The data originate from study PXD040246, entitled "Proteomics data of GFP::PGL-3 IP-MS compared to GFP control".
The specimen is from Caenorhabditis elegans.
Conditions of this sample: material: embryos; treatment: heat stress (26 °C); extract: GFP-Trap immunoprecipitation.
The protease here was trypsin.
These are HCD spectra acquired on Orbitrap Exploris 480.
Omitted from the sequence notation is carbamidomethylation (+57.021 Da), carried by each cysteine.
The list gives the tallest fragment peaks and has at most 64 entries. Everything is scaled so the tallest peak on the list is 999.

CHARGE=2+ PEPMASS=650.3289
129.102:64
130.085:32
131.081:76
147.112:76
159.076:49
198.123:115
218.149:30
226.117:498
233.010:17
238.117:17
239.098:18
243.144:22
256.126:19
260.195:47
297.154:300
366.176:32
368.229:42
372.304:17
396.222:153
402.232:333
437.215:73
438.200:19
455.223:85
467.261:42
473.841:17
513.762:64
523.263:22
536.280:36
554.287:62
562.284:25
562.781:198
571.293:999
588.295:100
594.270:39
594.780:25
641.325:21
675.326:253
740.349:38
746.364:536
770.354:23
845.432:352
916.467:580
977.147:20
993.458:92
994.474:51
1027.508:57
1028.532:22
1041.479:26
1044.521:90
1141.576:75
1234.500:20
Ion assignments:
- 147.112: y1
- 218.149: y2
- 402.232: y4
- 588.295: y6
- 675.326: y7
- 746.364: y8
- 845.432: y9
- 916.467: y10
- 1044.521: y11
- 1141.576: y12
- 571.293: y12(2+)
- 159.076: b2
- 256.126: b3
- 455.223: b5
- 554.287: b6
- 129.102: y1-H2O
- 130.085: y1-NH3
- 1027.508: y11-NH3
- 513.762: y11-H2O(2+)
- 562.284: y12-H2O(2+)
- 562.781: y12-NH3(2+)
- 238.117: b3-H2O
- 366.176: b4-H2O
- 437.215: b5-H2O
- 438.200: b5-NH3
- 536.280: b6-H2O
- 131.081: a2
- 641.325: p-H2O(2+)
- 198.123: internal PQ-CO
- 226.117: internal PQ
- 297.154: internal APQ
- 396.222: internal PQAV
- 467.261: internal PQAVA
Top hit: SAPQAVASGEPSAK
Confidence: very high, 99%
Formula: C54H90N16O21 | Calculated mass: 1298.6466 Da | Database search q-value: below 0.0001 | Order not shown by the fragments: S1-A2, G9-E10, P11-S12